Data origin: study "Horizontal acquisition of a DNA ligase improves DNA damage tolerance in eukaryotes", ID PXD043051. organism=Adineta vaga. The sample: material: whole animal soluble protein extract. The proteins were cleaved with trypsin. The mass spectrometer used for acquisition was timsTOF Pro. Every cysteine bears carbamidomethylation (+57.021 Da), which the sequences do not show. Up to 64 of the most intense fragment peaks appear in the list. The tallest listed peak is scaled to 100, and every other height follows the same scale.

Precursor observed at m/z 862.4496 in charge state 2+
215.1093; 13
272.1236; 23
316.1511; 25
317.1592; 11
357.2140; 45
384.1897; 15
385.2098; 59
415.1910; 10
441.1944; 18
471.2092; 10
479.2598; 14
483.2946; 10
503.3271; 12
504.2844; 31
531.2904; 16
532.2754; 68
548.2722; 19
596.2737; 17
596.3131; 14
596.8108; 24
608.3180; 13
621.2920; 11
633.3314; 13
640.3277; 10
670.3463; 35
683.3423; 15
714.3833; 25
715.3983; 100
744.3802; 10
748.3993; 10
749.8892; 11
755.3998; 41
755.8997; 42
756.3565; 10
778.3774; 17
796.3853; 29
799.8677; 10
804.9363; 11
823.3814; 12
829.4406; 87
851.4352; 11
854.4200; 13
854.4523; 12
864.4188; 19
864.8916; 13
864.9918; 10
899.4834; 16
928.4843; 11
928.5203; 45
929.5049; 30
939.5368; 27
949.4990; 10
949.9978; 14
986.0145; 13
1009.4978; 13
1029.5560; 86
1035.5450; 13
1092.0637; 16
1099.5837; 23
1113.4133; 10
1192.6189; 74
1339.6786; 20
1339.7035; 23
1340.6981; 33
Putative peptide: DVGLFYTVDPNDLKK, probability 0.99
Modifications: none
Calculated monoisotopic mass: 1722.8829 Da
Mass error: +1.0 ppm
Cleavages seen: 8 of 14
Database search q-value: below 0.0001
From protein: Small ribosomal subunit protein mS29 (XAT740_LOCUS5883, A0A813WJW6)
Neutral mass: 1722.885 Da
Order taken from the database: D9-K15
Interpreted peaks: 272.12 -> b(3) | 316.15 -> internal TVD | 357.21 -> a(4) | 385.21 -> b(4) | 504.28 -> a(5) | 532.28 -> b(5) | 596.81 -> y(10)^2+ | 670.35 -> y(11)^2+ | 755.40 -> y(13)^2+ | 755.90 -> y(13)^2+ isotope | 778.38 -> b(7)-H2O | 796.39 -> b(7) | 804.94 -> y(14)^2+ | 829.44 -> y(7) | 1029.56 -> y(9) | 1192.62 -> y(10) | 1339.68 -> y(11)